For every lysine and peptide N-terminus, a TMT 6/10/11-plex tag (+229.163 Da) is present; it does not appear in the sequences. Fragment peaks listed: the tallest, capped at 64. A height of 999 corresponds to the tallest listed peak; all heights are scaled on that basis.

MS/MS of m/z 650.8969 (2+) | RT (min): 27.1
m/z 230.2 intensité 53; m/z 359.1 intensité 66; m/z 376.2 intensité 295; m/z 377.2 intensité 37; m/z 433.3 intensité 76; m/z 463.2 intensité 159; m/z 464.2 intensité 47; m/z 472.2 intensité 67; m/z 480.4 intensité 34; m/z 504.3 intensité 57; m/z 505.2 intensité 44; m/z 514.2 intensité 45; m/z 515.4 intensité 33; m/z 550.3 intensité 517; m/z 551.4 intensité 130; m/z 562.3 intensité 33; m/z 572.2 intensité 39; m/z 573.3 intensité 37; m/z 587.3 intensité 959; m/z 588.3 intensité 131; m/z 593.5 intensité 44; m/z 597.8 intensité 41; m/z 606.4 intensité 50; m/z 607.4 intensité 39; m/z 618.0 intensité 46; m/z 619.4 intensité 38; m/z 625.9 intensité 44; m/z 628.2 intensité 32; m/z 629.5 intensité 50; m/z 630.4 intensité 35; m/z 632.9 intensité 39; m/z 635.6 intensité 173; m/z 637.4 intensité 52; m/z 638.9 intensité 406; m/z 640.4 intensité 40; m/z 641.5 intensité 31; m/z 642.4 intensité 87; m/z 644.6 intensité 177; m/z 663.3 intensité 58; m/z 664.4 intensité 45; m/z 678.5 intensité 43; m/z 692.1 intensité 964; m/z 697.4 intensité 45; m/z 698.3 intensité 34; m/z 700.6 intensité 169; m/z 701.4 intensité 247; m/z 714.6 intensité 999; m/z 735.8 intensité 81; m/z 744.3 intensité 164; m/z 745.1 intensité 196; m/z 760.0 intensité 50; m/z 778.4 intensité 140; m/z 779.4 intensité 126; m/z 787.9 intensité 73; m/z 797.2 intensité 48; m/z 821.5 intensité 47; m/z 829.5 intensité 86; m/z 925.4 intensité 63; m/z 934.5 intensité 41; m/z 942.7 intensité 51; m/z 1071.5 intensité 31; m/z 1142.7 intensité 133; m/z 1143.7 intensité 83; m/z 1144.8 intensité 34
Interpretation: ELDPIQK
Estimated probability: 0.45
Other candidates: ELDLPQK, probability 0.10; other, probability 0.45
Different peptides fit this precursor.
Observed mass: 1299.779 Da
Annotation under the best match:
714.6 y4
587.3 b3
376.2 y1
588.3 b3 iso1
829.5 y5
472.2 b2
504.3 y2
942.7 y6
697.4 y4-NH3
377.2 y1 iso1

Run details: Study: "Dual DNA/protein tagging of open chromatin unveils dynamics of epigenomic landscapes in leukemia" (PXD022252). The sample is from Homo sapiens. The study introduces iDAPT, a combined transposase/peroxidase method that tags DNA and proteins at accessible chromatin, and uses iDAPT-MS to identify proteins bound to open chromatin. It was applied to human leukemia cell lines, including granulocytic differentiation of acute promyelocytic leukemia cells. Conditions are multiplexed by TMT labelling within each run. The sample: material: nuclear lysate; extract: streptavidin enrichment of biotin-tagged chromatin proteins. The protease used was trypsin. The mass spectrometer used was LTQ Orbitrap, with CID as the fragmentation method. Expect fragment mass errors of up to 0.5 m/z.